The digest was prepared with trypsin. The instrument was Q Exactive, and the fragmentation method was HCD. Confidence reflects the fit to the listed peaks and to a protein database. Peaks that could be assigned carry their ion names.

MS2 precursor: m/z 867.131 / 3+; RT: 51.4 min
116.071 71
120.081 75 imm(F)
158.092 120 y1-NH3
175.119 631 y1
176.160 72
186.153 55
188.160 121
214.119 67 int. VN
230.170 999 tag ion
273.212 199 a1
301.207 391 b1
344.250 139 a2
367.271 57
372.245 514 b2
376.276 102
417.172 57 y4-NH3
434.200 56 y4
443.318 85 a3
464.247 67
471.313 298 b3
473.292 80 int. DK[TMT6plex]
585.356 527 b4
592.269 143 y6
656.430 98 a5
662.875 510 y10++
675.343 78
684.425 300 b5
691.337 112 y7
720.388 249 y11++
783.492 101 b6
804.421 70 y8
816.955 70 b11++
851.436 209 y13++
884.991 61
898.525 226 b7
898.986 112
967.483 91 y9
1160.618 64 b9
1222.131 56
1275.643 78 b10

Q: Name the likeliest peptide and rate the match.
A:
1. [TMT6plex]-AAVNVVDFDDK[TMT6plex]YIVSASGDR (0.99)

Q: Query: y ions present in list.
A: y1, y4, y6, y7, y8, y9, y10, y11 and y13.

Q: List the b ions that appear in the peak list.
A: b1, b2, b3, b4, b5, b6, b7, b9, b10 and b11.

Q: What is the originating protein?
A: F-box/WD repeat-containing protein 1A (Btrc, Q3ULA2), residues 427 to 446; the same sequence is also encoded elsewhere (other genes: 1).